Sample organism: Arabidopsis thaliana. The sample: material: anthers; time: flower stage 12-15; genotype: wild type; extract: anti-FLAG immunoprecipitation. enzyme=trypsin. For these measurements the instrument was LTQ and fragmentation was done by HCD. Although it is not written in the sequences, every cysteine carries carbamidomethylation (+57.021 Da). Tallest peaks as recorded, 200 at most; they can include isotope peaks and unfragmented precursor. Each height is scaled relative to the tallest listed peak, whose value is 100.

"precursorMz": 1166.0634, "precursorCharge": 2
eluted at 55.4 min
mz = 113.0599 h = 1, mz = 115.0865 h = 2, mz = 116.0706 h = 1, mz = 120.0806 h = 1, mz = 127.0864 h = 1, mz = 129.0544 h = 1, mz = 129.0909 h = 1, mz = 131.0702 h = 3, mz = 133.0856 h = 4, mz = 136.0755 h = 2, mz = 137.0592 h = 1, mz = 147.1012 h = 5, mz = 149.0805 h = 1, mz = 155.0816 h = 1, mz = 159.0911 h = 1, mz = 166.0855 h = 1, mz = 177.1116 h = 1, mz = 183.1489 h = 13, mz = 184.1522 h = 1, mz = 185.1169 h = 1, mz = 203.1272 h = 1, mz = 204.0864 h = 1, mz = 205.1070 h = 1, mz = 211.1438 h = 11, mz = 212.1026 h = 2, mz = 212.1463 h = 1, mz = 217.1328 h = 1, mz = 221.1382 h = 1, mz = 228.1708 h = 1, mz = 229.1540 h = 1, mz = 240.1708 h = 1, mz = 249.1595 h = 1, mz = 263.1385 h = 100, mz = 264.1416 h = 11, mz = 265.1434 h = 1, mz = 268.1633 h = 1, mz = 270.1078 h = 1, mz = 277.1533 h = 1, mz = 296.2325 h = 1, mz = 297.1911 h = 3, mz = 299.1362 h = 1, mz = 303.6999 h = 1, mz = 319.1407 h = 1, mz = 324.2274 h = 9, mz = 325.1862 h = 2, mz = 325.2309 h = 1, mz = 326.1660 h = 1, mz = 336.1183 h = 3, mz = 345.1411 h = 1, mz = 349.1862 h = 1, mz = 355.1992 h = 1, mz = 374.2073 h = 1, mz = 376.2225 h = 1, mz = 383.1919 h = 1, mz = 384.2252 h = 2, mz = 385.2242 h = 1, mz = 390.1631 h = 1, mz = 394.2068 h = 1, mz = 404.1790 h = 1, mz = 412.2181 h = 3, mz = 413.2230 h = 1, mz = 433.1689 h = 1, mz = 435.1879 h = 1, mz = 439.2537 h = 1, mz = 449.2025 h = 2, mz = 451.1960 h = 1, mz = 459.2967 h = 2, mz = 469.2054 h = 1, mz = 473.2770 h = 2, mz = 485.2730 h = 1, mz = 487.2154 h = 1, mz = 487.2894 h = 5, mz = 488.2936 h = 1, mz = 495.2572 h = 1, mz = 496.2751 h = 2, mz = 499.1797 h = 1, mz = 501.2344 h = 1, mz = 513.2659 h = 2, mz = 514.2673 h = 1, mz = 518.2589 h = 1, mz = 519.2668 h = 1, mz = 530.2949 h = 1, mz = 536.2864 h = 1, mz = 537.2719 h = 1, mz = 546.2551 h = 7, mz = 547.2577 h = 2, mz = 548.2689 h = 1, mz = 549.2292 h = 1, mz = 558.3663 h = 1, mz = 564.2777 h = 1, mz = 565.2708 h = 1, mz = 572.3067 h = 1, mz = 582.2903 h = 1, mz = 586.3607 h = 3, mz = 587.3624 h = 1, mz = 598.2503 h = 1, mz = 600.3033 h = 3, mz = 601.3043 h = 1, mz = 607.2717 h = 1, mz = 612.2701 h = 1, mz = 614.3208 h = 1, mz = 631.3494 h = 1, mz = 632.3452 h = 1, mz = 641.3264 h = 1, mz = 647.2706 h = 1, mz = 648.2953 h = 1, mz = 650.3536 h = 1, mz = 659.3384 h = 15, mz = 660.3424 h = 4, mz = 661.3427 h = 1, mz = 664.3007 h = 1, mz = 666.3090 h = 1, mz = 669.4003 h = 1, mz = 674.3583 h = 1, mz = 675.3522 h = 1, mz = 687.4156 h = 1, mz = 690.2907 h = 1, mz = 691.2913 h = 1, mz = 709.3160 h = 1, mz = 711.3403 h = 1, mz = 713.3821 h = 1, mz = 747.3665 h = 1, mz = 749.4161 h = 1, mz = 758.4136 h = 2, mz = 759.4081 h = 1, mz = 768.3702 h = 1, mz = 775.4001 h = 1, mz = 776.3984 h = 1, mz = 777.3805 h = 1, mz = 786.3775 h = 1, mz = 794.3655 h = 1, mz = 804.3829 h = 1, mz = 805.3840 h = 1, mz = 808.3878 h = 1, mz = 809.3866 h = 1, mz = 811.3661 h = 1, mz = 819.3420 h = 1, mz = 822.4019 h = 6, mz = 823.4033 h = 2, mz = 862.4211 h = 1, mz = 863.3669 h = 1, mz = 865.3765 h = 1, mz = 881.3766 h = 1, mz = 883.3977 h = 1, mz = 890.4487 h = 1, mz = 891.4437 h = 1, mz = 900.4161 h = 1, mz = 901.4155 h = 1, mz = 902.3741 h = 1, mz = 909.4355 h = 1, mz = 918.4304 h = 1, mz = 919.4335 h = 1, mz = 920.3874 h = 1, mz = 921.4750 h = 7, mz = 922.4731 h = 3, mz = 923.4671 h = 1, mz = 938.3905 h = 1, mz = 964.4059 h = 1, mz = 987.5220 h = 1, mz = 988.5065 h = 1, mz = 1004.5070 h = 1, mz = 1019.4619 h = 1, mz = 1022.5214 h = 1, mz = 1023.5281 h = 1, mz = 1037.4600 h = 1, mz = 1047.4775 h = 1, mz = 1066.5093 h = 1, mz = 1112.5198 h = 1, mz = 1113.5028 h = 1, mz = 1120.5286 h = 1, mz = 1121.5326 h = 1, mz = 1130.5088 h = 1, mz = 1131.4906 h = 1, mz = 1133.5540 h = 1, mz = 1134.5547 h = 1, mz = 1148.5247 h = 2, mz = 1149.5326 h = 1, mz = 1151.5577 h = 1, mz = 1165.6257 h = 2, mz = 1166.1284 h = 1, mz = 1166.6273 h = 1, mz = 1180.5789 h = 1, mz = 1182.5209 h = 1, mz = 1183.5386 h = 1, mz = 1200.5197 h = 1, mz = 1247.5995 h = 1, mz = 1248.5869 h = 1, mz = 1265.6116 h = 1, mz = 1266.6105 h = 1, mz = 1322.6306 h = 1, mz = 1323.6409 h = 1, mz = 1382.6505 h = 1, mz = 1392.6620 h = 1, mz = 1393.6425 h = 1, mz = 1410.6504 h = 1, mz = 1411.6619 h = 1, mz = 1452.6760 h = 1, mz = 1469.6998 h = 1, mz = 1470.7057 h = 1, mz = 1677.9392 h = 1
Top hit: YGDPLIYVTENGFSTSGGPIPF
Confidence: 90%
Close rivals: -
PTMs: none
Molecular formula: C109H155N23O34
Cleavages seen: 17 of 21
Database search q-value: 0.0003
Measured neutral mass: 2330.112 Da
Fragment annotation:
  120.08 Imm-F
  127.09 int. GP-CO
  136.08 Imm-Y
  155.08 int. GP
  166.09 y1
  183.15 int. PL-CO
  184.15 int. PL-CO 13C
  211.14 int. PL
  212.10 int. GGP
  212.15 int. PL 13C
  249.16 int. IY-CO
  263.14 y2
  264.14 y2 13C
  265.14 y2 13C2
  268.16 int. GPI
  270.11 int. GDP
  277.15 int. IY
  299.14 int. SGGP
  319.14 int. NGF
  324.23 int. PLI
  325.19 int. GGPI
  325.23 int. PLI 13C
  336.12 b3
  345.14 int. TEN
  376.22 y3
  383.19 int. GDPL
  433.17 b4
  439.25 int. DPLI
  473.28 y4
  487.29 int. PLIY
  488.29 int. PLIY 13C
  518.26 a5
  519.27 a5 13C
  530.29 y5
  546.26 b5
  547.26 b5 13C
  586.36 int. PLIYV
  587.36 int. PLIYV 13C
  641.33 b6-H2O
  659.34 b6
  660.34 b6 13C
  661.34 b6 13C2
  775.40 y8
  822.40 b7
  823.40 b7 13C
  862.42 y9
  921.48 b8
  922.47 b8 13C
  1004.51 b9-H2O
  1022.52 b9
  1023.53 b9 13C
  1066.51 y11
  1133.55 b10-H2O
  1134.55 b10-H2O 13C
  1151.56 b10
  1247.60 b11-H2O
  1248.59 b11-NH3
  1265.61 b11
  1266.61 b11 13C
  1322.63 b12
  1323.64 b12 13C
  1410.65 y14
  1411.66 y14 13C
  1452.68 b13-NH3
  1469.70 b13
  1470.71 b13 13C